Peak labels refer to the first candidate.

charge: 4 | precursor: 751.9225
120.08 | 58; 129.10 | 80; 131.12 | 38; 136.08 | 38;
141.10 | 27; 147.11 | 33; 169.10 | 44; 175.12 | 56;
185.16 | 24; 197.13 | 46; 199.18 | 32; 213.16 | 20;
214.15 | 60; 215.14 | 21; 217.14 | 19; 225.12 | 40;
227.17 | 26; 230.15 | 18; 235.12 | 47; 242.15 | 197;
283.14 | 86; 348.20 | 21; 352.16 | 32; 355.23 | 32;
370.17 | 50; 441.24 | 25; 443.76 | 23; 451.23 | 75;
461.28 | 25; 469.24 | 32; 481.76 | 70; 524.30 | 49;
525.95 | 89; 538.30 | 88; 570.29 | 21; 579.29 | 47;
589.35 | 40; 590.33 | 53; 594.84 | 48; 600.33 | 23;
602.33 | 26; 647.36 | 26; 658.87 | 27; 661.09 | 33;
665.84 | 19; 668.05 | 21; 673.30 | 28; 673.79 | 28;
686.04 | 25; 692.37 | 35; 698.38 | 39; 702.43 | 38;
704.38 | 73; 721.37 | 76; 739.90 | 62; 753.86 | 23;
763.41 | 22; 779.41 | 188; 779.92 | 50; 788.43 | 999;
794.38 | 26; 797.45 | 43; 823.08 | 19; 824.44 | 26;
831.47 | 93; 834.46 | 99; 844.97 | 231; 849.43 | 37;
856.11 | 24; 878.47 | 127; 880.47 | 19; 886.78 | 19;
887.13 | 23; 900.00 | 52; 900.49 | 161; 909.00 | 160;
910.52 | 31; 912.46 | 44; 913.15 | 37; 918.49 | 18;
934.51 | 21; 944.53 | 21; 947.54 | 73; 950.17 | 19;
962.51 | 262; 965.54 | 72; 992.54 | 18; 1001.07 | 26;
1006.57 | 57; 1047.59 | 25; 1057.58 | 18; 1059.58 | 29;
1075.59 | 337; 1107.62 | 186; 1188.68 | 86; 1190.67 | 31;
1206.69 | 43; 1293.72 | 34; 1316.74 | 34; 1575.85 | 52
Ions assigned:
- y1, 175.12
- y3, 451.23
- y4, 579.29
- y5, 692.37
- y6, 779.41
- y7, 878.47
- y8, 1006.57
- y9, 1107.62
- y10, 1206.69
- y11, 1293.72
- y11++, 647.36
- y12++, 704.38
- y13++, 739.90
- y14, 1575.85
- y14++, 788.43
- y14+++, 525.95
- y15++, 844.97
- y16++, 909.00
- y17++, 965.54
- b2, 242.15
- b5, 589.35
- b6, 702.43
- b7, 831.47
- b8, 962.51
- b8++, 481.76
- b9, 1075.59
- b9++, 538.30
- b10, 1188.68
- b10++, 594.84
- b11, 1316.74
- b11++, 658.87
- b16++, 900.00
- y14-NH3++, 779.92
- y16-NH3++, 900.49
- b2-NH3, 225.12
- b9-H2O, 1057.58
- a2, 214.15
- a8, 934.51
- a9, 1047.59
- int(PA-CO), 141.10
- int(PA), 169.10
- int(LL-CO), 199.18
- int(LL), 227.17
- int(TK), 230.15
- int(PH), 235.12
- int(PAN), 283.14
- int(PHL), 348.20
- int(LIQ), 355.23
- int(PANS), 370.17
- int(PHLL), 461.28
- int(PANSV), 469.24
- int(PANSVT), 570.29
- int(PHLLE), 590.33
- int(PHLLEM), 721.37
- imm F, 120.08
ID: LQPHLLEMLIQLPANSVTKVSIQFER [99%]
Monoisotopic mass: 3003.6579 Da | Protein: GPI-anchor transamidase component PIGT (PIGT, Q969N2) | Position in protein: 423-448 | Species: Homo sapiens | Neutral mass: 3003.661 Da | Order taken from the database: L1-Q2, P3-L5, F24-E25

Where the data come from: Sample organism: Homo sapiens. Digest: trypsin. Fragmentation method: HCD.